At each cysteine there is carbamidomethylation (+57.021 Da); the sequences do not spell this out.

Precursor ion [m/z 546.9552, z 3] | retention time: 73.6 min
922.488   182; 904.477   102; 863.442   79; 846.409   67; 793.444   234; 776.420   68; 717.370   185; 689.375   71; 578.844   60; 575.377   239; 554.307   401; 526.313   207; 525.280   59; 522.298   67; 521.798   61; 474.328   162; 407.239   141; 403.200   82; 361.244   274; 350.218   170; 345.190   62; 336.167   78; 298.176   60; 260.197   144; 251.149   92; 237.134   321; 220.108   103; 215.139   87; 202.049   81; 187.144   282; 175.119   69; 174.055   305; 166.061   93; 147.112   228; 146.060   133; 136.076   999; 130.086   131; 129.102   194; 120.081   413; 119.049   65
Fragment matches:
  147.112 y1 +K
  260.197 y2 +L
  361.244 y3 +T
  474.328 y4 +L
  575.377 y5 +T
  793.444 y6 +W[Dioxidation]
  922.488 y7 +E
  237.134 b2 +VH
  350.218 b3 +L
  407.239 b4 +G
  554.307 b5 +F
  717.370 b6 +Y
  846.409 b7 +E
  129.102 y1-18
  130.086 y1-17
  776.420 y6-17
  904.477 y7-18
  526.313 a5
  689.375 a6
  187.144 int. TL-28
  215.139 int. TL
  251.149 int. HL
  120.081 immonium F
  136.076 immonium Y
Peptide call: VHLGFYEW[Dioxidation]TLTLK (90%)
Elemental formula: C79H115N17O21; Monoisotopic mass: 1637.8453 Da; Explained intensity: 79%; Backbone bonds with an ion: 11 of 12; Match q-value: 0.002; Source protein: Alpha-galactosidase A (Gla, P51569); Position in protein: 392-404; Taxon: Mus musculus; Measured neutral mass: 1637.844 Da; Residues whose order the peaks leave open: V1-H2

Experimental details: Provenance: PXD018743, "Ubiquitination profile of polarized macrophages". Source organism: Mus musculus. The study profiles protein ubiquitination in mouse macrophages polarized by different stimuli. Macrophages treated with PBS (control), LPS (pro-inflammatory) or IL-4 (alternative stimulation) were subjected to ubiquitin-remnant (K-ε-GG) peptide enrichment and label-free LC-MS/MS, one run per condition. Sample conditions: material: macrophages; treatment: lipopolysaccharide; extract: K-ε-GG ubiquitin remnant peptide enrichment. Peptides were produced with trypsin as the protease. Acquisition details: instrument Q Exactive, fragmentation HCD.